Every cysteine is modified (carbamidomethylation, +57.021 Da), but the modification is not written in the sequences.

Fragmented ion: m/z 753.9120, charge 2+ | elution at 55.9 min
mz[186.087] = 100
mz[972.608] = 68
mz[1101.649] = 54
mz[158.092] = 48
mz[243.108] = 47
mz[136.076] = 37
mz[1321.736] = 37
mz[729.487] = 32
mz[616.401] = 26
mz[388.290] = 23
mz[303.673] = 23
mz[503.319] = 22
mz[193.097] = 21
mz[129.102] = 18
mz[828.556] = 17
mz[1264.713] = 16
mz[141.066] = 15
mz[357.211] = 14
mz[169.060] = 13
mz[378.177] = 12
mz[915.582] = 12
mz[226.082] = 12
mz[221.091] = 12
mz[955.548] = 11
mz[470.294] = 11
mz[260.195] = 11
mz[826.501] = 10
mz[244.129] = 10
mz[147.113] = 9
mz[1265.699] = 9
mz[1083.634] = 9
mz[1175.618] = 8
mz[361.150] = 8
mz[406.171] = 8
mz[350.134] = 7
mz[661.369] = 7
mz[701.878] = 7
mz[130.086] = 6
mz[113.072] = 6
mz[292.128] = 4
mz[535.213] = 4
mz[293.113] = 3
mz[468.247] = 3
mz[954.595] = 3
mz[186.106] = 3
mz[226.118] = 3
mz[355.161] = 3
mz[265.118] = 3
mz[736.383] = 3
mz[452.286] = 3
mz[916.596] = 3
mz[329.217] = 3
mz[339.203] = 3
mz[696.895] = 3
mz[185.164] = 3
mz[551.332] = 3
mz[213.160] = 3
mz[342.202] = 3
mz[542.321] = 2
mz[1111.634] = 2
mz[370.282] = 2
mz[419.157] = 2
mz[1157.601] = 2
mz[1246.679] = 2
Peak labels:
y1	147.11
y2	260.20
y3	388.29
y4	503.32
y5	616.40
y6	729.49
y7	828.56
y8	915.58
y9	972.61
y10	1101.65
y10^2	551.33
y11	1264.71
y12	1321.74
y12^2	661.37
y13^2	696.90
b2	186.09
b3	243.11
b4	406.17
b5	535.21
y1-18	129.10
y1-17	130.09
y3-18	370.28
y9-18	954.60
y10-18	1083.63
y10-18^2	542.32
b2-17	169.06
b3-17	226.08
a2	158.09
a4	378.18
internal VI-28	185.16
internal GY-28	193.10
internal VI	213.16
internal GY	221.09
internal DK	244.13
internal YE-28	265.12
internal AGY	292.13
internal YE	293.11
internal IID	342.20
internal GYE	350.13
internal IDK	357.21
internal IIDK	470.29
imm. Y	136.08
Putative IDs:
#1 NAGYEGSVIIDKLK (99%)
Modified residues: none
Elemental formula: C67H111N17O22
Calculated mass: 1505.8090 Da
Intensity explained: 85%
Bond coverage: 13 of 13
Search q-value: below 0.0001
Protein's organism: Streptococcus mutans
Precursor neutral mass: 1505.809 Da

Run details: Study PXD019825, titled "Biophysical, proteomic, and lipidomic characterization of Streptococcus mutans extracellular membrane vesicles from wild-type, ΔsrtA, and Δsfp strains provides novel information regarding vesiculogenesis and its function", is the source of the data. This sample is of Streptococcus mutans serotype C origin. Recorded for this sample: material: cytoplasmic membrane; medium: Terleckyj defined medium; genotype: wild type. The protease used was trypsin. Analysis was carried out on Q Exactive HF.